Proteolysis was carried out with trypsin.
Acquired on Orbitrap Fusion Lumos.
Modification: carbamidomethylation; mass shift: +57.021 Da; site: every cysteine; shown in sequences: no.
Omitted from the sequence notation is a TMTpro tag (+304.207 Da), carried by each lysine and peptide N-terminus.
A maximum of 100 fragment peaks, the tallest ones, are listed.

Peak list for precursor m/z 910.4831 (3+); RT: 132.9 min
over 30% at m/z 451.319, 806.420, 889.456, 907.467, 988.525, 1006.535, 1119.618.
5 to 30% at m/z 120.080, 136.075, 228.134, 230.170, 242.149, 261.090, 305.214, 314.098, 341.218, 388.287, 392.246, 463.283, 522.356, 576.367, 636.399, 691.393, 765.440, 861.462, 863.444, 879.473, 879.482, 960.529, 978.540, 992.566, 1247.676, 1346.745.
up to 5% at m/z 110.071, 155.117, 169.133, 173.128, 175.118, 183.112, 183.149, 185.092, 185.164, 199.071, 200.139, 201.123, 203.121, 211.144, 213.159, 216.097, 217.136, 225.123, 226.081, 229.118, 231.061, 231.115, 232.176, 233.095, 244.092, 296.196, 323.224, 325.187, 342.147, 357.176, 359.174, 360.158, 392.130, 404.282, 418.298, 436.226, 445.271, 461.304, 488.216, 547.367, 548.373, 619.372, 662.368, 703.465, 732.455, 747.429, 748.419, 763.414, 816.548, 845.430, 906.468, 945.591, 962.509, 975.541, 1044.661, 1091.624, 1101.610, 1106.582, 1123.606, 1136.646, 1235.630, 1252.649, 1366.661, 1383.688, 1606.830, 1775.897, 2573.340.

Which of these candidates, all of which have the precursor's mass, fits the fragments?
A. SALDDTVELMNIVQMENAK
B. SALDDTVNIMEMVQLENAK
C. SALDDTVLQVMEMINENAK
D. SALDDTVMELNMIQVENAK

Option C, SALDDTVLQVMEMINENAK. Ion types: b and y; matched: 14 for A, 12 for B, 21 for C and 13 for D.

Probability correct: 99%
Peak annotations: {"173.128": "internal-TV-28", "183.112": "internal-TV-18", "185.164": "internal-VL-28", "200.139": "internal-QV-28", "201.123": "internal-TV", "203.121": "internal-VM-28", "213.159": "internal-VL", "216.097": "internal-NE-28", "226.081": "internal-NE-18", "228.134": "internal-QV", "229.118": "internal-LD", "231.061": "internal-DD", "231.115": "internal-VM", "233.095": "internal-ME-28", "242.149": "internal-LQ", "244.092": "internal-NE", "261.090": "internal-ME", "305.214": "tag ion", "341.218": "internal-VLQ", "342.147": "internal-VME-18", "357.176": "internal-INE", "359.174": "internal-QVM", "360.158": "internal-VME", "392.130": "internal-MEM", "392.246": "b1", "445.271": "b2-18", "451.319": "y1", "463.283": "b2", "488.216": "internal-QVME", "522.356": "y2", "548.373": "a3", "576.367": "b3", "619.372": "y3-17", "636.399": "y3", "691.393": "b4", "747.429": "y4-18", "748.419": "y4-17", "765.440": "y4", "806.420": "b5", "879.473": "a6", "879.482": "y5", "889.456": "b6-18", "907.467": "b6", "962.509": "y14(2+)", "975.541": "y6-17", "978.540": "a7", "988.525": "b7-18", "992.566": "y6", "1006.535": "b7", "1091.624": "a8", "1101.610": "b8-18", "1106.582": "y7-17", "1119.618": "b8", "1123.606": "y7", "1235.630": "y8-17", "1247.676": "b9", "1252.649": "y8", "1346.745": "b10", "1366.661": "y9-17", "1383.688": "y9", "1606.830": "b12"}